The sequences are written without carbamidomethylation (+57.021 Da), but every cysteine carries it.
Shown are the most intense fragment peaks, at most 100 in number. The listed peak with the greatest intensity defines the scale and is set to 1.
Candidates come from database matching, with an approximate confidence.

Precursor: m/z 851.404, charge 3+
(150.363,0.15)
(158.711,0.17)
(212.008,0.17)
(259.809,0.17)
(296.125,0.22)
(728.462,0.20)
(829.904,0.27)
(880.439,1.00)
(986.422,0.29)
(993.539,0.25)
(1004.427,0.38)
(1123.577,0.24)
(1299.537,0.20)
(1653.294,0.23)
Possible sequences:
  FMTHGNGATSPESLELYEQELAK, 60%
Marked peaks:
880.44 → y7
993.54 → y8 +L
1004.43 → b10
986.42 → b10-H2O
1299.54 → b13-H2O

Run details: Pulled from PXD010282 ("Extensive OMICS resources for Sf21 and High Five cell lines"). The study's record names Spodoptera frugiperda and Trichoplusia ni. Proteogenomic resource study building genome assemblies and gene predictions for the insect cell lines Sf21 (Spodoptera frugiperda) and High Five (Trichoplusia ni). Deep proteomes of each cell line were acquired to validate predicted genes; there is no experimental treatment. Recorded for this sample: strain: High Five; material: cells; extract: tryptic peptides, high pH reversed-phase prefractionated; method: MaxQuant Andromeda peak list, HCD FTMS. Protease for the digest: trypsin. Fragment peaks have been charge-reduced to 1+ wherever their charge could be determined.